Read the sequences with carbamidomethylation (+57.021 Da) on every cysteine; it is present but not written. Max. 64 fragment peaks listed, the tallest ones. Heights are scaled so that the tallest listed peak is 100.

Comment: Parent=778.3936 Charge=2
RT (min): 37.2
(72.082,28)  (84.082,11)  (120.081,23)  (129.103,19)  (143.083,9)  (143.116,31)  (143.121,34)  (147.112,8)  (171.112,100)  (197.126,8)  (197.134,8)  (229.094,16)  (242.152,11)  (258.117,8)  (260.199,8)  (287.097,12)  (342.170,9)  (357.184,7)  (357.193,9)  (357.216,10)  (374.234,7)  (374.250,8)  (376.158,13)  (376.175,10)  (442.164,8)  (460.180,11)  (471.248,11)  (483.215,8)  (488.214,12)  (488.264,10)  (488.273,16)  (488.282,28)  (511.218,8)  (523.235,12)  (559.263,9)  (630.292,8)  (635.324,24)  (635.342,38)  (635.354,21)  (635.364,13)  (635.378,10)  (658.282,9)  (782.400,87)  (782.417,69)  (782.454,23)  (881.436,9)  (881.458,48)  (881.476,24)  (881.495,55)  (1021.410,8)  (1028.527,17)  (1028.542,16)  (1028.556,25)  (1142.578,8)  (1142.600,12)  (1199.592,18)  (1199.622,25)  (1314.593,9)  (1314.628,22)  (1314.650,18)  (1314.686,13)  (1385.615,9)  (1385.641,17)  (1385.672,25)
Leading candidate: VAADGNFVFFNNLK
Posterior probability: 0.99
PTMs: none; Calculated monoisotopic mass: 1554.7831 Da; Share of listed intensity explained: 50%; Bonds covered: 12 of 13; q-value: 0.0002; Neutral mass: 1554.773 Da; Order not fixed by the main ion series: V1-A2
Annotated peaks:
(72.082,28) [V immonium]  (84.082,11) [K-NH3 immonium]  (120.081,23) [F immonium]  (129.103,19) [y1-H2O]  (143.083,9) [internal AA]  (143.116,31) [a2]  (143.121,34) [unknown]  (147.112,8) [y1]  (171.112,100) [b2]  (197.126,8) [unknown]  (197.134,8) [unknown]  (229.094,16) [internal NN]  (242.152,11) [b3]  (258.117,8) [unknown]  (260.199,8) [y2]  (287.097,12) [internal DGN]  (342.170,9) [unknown]  (357.184,7) [b4]  (357.193,9) [unknown]  (357.216,10) [y3-NH3]  (374.234,7) [y3]  (374.250,8) [unknown]  (376.158,13) [unknown]  (376.175,10) [unknown]  (442.164,8) [unknown]  (460.180,11) [unknown]  (471.248,11) [y4-NH3]  (483.215,8) [unknown]  (488.214,12) [unknown]  (488.264,10) [unknown]  (488.273,16) [unknown]  (488.282,28) [y4]  (511.218,8) [b6-NH3]  (523.235,12) [unknown]  (559.263,9) [unknown]  (630.292,8) [unknown]  (635.324,24) [unknown]  (635.342,38) [unknown]  (635.354,21) [y5]  (635.364,13) [unknown]  (635.378,10) [unknown]  (658.282,9) [b7-NH3]  (782.400,87) [unknown]  (782.417,69) [y6]  (782.454,23) [unknown]  (881.436,9) [unknown]  (881.458,48) [unknown]  (881.476,24) [unknown]  (881.495,55) [y7]  (1021.410,8) [unknown]  (1028.527,17) [unknown]  (1028.542,16) [unknown]  (1028.556,25) [y8]  (1142.578,8) [unknown]  (1142.600,12) [y9]  (1199.592,18) [unknown]  (1199.622,25) [y10]  (1314.593,9) [unknown]  (1314.628,22) [unknown]  (1314.650,18) [y11]  (1314.686,13) [unknown]  (1385.615,9) [unknown]  (1385.641,17) [unknown]  (1385.672,25) [y12]

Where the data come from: Species sampled: Streptomyces globisporus. Conditions of this sample: material: mycelium; setting: rhizosphere isolate of wild medicinal plants; medium: ISP-4 broth; time: 3 days growth; extract: intracellular proteins, tryptic digest. Protease: trypsin. The instrument used was TripleTOF 5600.